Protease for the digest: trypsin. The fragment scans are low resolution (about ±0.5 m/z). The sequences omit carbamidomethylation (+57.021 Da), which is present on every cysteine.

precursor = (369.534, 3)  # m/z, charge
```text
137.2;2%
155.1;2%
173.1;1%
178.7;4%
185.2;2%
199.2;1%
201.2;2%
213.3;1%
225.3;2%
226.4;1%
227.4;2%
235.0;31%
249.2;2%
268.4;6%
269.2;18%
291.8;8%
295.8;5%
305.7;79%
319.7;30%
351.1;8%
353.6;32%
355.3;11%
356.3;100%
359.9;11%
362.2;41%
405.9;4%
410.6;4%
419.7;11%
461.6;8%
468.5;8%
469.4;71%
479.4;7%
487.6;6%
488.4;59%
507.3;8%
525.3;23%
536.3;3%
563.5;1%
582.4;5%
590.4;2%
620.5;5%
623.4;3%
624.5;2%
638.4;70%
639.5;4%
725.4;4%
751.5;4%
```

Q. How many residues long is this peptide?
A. It contains 12 residues.

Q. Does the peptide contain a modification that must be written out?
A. Yes, the peptide bears a heavy SILAC label on K12.

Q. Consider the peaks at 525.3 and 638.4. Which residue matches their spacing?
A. Measured gap 113.1 versus residue mass 113.1: a match to leucine or isoleucine (L/I).

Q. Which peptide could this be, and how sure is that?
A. MGHAGAIISGGK(+8)
Confidence: 0.99
Not ruled out: -

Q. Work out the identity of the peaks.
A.
y1 155.1
y3 269.2
y4 356.3
y4^2 178.7
y5 469.4
y6 582.4
y6^2 291.8
y11^2 488.4
b6 525.3
b7 638.4
b7^2 319.7
b8 751.5
b9^2 419.7
y11-18^2 479.4
b6-18 507.3
b7 M+1 639.5

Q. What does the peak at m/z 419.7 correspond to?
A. Assignment for m/z 419.7: b9^2, i.e. the first 9 residues (MGHAGAIIS), charge 2+.

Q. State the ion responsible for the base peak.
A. Peak at m/z 356.3, assigned y4: the last 4 residues (SGGK), charge 1+.

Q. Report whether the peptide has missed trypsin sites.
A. No missed sites.

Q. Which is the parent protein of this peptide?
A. Succinate--CoA ligase [ADP-forming] subunit alpha (sucD, P66866), residues 245 to 256.